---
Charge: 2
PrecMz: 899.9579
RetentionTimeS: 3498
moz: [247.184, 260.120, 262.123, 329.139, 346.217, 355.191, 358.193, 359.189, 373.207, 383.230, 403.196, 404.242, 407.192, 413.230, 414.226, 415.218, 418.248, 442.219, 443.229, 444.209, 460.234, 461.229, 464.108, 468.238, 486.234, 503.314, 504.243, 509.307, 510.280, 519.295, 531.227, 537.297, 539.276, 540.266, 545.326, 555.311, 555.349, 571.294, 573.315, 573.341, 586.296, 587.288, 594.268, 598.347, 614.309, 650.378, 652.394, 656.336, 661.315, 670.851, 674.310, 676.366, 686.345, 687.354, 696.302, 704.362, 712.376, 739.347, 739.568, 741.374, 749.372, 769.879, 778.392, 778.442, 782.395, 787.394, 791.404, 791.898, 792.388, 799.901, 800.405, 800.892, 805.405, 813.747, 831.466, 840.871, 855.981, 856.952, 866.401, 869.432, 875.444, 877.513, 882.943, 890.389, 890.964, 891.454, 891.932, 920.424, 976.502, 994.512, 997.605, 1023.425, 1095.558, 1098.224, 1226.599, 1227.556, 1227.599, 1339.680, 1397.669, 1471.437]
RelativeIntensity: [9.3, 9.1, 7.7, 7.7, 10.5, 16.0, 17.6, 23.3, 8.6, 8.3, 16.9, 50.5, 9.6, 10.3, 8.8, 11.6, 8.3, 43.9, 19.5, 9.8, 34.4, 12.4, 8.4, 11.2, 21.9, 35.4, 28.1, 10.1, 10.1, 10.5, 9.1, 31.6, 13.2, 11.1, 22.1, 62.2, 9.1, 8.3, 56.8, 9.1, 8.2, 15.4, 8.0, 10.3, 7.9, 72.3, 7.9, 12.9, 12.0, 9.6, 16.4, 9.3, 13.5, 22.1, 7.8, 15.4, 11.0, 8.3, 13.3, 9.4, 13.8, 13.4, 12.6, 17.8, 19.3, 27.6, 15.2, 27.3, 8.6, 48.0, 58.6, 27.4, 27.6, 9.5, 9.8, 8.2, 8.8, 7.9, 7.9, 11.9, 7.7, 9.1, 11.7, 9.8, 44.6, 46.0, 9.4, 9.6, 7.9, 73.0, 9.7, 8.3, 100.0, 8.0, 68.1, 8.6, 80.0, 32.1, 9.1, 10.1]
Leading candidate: SITGTLMTDTQFVSAVK (prob. 99%)
Formula: C78H131N19O27S; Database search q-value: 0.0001; Peptide ends: one end was not made by the enzyme; Residues whose order the peaks leave open: S1-I2, S14-K17
Fragment assignments: 260.120 internal TGT, 359.189 b4, 373.207 internal ITGT, 403.196 internal GTLM, 404.242 y4, 442.219 b5-H2O, 460.234 b5, 503.314 y5, 539.276 y10-H2O 2+, 545.326 a6, 555.311 b6-H2O, 573.315 b6, 650.378 y6, 676.366 a7, 686.345 b7-H2O, 704.362 b7, 749.372 y14 2+, 778.442 y7, 787.394 b8-H2O, 799.901 y15 2+, 800.405 y15 2+ isotope, 805.405 b8, 890.964 precursor-H2O 2+, 891.454 precursor-NH3 2+, 920.424 b9, 976.502 y9-H2O, 994.512 y9, 1095.558 y10, 1226.599 y11, 1227.599 y11 isotope, 1339.680 y12

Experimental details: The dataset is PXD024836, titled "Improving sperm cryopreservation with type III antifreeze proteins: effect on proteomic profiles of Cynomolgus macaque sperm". The study asks how antifreeze protein III (AFP III) protects cynomolgus macaque sperm during cryopreservation. Sperm proteomes of three groups were compared: fresh sperm, sperm frozen-thawed without AFP III, and sperm frozen-thawed with 0.1 µg/ml AFP III. Sample conditions: organism: Macaca fascicularis; material: sperm. Peptides were generated by digestion with trypsin. MS/MS acquired on timsTOF Pro.